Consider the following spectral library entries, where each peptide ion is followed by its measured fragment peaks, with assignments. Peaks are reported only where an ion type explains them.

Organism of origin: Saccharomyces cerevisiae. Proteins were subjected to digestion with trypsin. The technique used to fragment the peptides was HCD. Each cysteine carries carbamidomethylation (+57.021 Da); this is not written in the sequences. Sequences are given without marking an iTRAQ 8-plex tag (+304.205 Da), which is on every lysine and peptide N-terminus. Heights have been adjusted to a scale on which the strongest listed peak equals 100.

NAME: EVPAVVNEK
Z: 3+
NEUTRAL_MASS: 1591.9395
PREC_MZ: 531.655
#m/z (Th)	intensity (%)	Ion
141.102	3	PA-CO internal
169.097	8	PA internal
214.119	2	VN internal
216.098	2	NE-CO internal
226.082	3	NE-H2O internal
244.092	1	NE internal
268.165	2	VPA internal
305.214	17	tag ion
406.262	10	a1
434.257	65	b1
451.320	31	y1
505.330	16	a2
515.314	3	b2-H2O
516.310	2	b2-H2O isotope
533.325	100	b2
562.352	4	y2-H2O
580.362	10	y2
630.378	14	b3
673.420	21	a4
677.378	9	y3-NH3
694.405	15	y3
701.415	75	b4
772.488	6	a5
776.447	3	y4-NH3
793.473	4	y4
800.483	14	b5
Match confidence: 0.99

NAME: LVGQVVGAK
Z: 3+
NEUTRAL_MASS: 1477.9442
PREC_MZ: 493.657
#m/z (Th)	intensity (%)	Ion
129.066	7	GA internal
129.102	2	VG-CO internal
157.097	6	VG internal
171.149	5	VV-CO internal
186.087	12	GQ internal
199.144	2	VV internal
285.156	2	VGQ internal
305.214	22	tag ion
390.303	28	a1
418.298	100	b1
451.320	34	y1
489.372	7	a2
517.367	68	b2
522.357	16	y2
561.367	1	y3-H2O
574.388	52	b3
579.378	56	y3
674.452	33	a4
678.447	10	y4
702.447	93	b4
773.520	6	a5
801.515	10	b5
Match confidence: 0.99

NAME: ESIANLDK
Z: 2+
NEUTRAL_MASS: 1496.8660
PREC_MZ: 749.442
#m/z (Th)	intensity (%)	Ion
305.214	63	tag ion
406.261	24	a1
434.257	55	b1
451.320	100	y1
493.292	14	a2
521.289	82	b2
566.347	24	y2
606.380	39	a3
634.374	53	b3
705.411	42	b4
793.471	19	y4
819.453	50	b5
864.512	16	y5
1047.565	27	b7
Match confidence: 0.99

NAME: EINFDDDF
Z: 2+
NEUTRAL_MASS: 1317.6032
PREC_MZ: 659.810
#m/z (Th)	intensity (%)	Ion
166.086	27	y1
203.066	10	DD-CO internal
228.134	2	IN internal
231.061	14	DD internal
234.124	5	NF-CO internal
262.119	2	NF internal
263.103	10	y2-H2O
281.113	7	y2
305.214	10	tag ion
346.088	3	DDD internal
378.130	4	y3-H2O
406.262	19	a1
434.257	100	b1
519.346	10	a2
529.330	5	b2-H2O
547.341	32	b2
633.389	10	a3
644.357	2	b3-NH3
923.479	1	b5
Match confidence: 0.99

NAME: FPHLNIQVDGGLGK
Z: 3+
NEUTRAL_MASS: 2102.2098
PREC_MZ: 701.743
#m/z (Th)	intensity (%)	Ion
200.139	7	LN-CO internal
207.124	5	PH-CO internal
223.155	4	HL-CO internal
228.134	10	LN internal
235.119	16	PH internal
251.150	4	HL internal
305.214	18	tag ion
343.701	62	b3 2+
348.202	3	PHL internal
400.243	15	b4 2+
417.242	14	y6-NH3 2+
424.288	14	a1
451.320	15	y1
452.283	100	b1
457.264	38	b5 2+
462.246	4	PHLN internal
508.341	19	y2
513.806	5	b6 2+
549.335	27	b2
575.329	3	PHLNI internal
621.427	2	y3
658.399	7	a3
678.446	4	y4
686.394	22	b3
735.468	10	y5
799.478	3	b4
850.494	5	y6
913.519	3	b5
949.564	4	y7
Match confidence: 0.99

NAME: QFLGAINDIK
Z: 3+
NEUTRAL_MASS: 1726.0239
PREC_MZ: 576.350
#m/z (Th)	intensity (%)	Ion
202.082	5	ND-CO internal
228.134	5	IN internal
230.077	12	ND internal
305.214	17	tag ion
343.161	6	IND internal
405.278	13	a1
433.273	86	b1
451.320	84	y1
552.346	20	a2
564.404	22	y2
580.341	100	b2
665.430	8	a3
679.431	10	y3
693.425	23	b3
750.447	88	b4
793.483	20	a5
821.484	45	b5
Match confidence: 0.99